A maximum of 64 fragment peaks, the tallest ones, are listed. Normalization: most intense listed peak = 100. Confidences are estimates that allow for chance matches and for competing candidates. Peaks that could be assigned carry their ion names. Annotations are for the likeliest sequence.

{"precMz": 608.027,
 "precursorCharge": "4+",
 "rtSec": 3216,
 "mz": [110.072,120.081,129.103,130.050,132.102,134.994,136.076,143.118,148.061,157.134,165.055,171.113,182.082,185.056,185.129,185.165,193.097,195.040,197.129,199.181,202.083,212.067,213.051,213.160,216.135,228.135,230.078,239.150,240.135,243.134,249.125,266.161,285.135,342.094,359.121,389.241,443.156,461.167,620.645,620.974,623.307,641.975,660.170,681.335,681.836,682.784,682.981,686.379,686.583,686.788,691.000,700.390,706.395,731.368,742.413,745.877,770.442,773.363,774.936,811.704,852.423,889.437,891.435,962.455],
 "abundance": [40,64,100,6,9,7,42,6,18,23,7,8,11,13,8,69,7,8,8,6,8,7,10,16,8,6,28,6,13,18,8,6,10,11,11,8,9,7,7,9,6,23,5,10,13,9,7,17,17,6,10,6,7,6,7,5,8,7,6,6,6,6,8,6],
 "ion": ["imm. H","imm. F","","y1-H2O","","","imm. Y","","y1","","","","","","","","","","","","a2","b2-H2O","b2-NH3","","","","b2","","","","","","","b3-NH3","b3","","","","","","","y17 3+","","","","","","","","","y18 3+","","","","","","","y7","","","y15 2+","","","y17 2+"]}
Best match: DNEFGYSNRVVDLM[+15.9949]AHMASKE (prob. 85%)
Theoretical neutral mass: 2428.0787 Da | Matched intensity: 34% | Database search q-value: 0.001 | Organism: Homo sapiens | Stretches of unproven order: D1-N2, G5-Y6, S7-M14, A15-K20

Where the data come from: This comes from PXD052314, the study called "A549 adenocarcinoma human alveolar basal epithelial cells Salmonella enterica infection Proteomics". Organisms in this study: Escherichia coli and Homo sapiens. Recorded for this sample: strain: A549; material: cells. Digestion: none; peptides measured without protease treatment. MS/MS on Orbitrap Exploris 480, fragmentation by HCD.